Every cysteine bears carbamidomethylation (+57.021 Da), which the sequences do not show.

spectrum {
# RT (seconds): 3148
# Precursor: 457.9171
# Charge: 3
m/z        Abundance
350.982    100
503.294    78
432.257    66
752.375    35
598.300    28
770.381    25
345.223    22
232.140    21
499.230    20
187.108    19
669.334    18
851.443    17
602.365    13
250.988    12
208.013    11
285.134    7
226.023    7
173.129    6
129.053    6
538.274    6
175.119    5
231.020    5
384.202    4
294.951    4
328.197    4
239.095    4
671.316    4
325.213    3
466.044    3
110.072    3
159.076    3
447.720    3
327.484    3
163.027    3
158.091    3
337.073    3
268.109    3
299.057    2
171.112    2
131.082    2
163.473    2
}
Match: DVFHVATVASLGR
Posterior probability: 99%
Modified residues: none
Chemical formula: C61H98N18O18
Calculated mass: 1370.7306 Da
Precursor error: -0.9 ppm
Explained intensity: 68%
Bond coverage: 9 of 12
Protein: Rho-related GTP-binding protein RhoN (RND2, P52198)
Protein positions: 172-184
Species: Homo sapiens
Order not shown by the fragments: D1-H4
Peak labels: 110.072 = imm H | 131.082 = AS-CO internal | 158.091 = y1-NH3 | 159.076 = AS internal | 171.112 = VA internal | 175.119 = y1 | 187.108 = a2 | 232.140 = y2 | 285.134 = FH internal | 328.197 = y3-NH3 | 345.223 = y3 | 384.202 = VFH internal | 432.257 = y4 | 499.230 = b4 | 503.294 = y5 | 598.300 = b5 | 602.365 = y6 | 669.334 = b6 | 752.375 = b7-H2O | 770.381 = b7 | 851.443 = b8-H2O

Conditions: organism=Homo sapiens. Enzyme used for proteolysis: trypsin. Fragmentation by HCD.